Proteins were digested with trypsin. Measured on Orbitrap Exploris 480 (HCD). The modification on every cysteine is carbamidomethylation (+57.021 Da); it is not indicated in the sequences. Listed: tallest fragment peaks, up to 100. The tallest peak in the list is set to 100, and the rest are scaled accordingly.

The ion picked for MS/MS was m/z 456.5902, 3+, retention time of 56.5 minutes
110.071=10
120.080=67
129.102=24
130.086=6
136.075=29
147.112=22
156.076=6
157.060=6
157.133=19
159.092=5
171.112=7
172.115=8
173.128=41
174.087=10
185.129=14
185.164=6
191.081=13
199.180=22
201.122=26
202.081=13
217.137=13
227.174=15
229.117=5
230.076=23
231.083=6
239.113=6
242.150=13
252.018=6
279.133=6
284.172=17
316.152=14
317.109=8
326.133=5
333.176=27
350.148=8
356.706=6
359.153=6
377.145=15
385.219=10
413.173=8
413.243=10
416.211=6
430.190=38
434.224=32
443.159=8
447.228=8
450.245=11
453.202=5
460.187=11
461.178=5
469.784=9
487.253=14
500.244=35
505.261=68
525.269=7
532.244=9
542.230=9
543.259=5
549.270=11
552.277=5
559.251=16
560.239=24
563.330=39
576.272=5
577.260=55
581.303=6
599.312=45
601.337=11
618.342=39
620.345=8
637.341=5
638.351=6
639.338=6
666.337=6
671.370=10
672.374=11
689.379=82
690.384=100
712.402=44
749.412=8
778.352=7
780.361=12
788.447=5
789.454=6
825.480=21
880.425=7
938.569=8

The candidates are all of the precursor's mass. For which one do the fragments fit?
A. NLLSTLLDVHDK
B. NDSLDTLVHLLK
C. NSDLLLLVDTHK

Choice C, NSDLLLLVDTHK. Looking at matched b and y ions, we get 1 for A, 6 for B and 14 for C.

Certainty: 90%
Peak assignments: 110.071 = immonium H, 129.102 = y1-18, 130.086 = y1-17, 147.112 = y1, 174.087 = a2, 202.081 = b2, 284.172 = y2, 316.152 = int(SDL), 317.109 = b3, 356.706 = y6(2+), 385.219 = y3, 413.173 = b4-17, 413.243 = y7(2+), 430.190 = b4, 469.784 = y8(2+), 500.244 = y4, 525.269 = b5-18, 581.303 = y5-18, 599.312 = y5, 618.342 = y11-18(2+), 638.351 = b6-18, 639.338 = b6-17, 712.402 = y6, 825.480 = y7, 938.569 = y8